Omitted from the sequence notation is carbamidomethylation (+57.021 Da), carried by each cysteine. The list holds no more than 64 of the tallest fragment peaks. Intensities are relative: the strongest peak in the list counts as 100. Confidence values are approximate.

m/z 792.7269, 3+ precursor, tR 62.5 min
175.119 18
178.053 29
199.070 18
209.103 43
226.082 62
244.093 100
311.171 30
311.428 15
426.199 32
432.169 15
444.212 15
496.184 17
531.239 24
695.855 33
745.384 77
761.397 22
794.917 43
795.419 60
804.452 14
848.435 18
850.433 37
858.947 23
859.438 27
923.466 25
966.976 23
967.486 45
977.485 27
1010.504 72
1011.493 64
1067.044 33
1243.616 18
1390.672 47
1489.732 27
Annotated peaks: 175.119 -> y(1), 1243.616 -> y(11), 1390.672 -> y(12), 695.855 -> y(12)++, 745.384 -> y(13)++, 794.917 -> y(14)++, 858.947 -> y(15)++, 923.466 -> y(16)++, 966.976 -> y(17)++, 1010.504 -> y(18)++, 1067.044 -> y(19)++, 244.093 -> b(2), 444.212 -> b(4), 531.239 -> b(5), 850.433 -> y(15)-NH3++, 226.082 -> b(2)-H2O, 426.199 -> b(4)-H2O, 432.169 -> int(SSEQ), 795.419 -> y(14)++ isotope, 967.486 -> y(17)++ isotope
Best hit: ENISSEQVVFN(-nh3)GEASKEEIKR
Chance of being right: 65%
Observed mass: 2375.159 Da

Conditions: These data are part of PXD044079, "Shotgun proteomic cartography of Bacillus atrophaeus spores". The sample was prepared from Bacillus atrophaeus ATCC 9372. Sample conditions: strain: ATCC 9372; material: spores; extract: SDS-PAGE single band, trypsin digest. Protein digestion was performed with trypsin. Mass spectrometer: Q Exactive HF.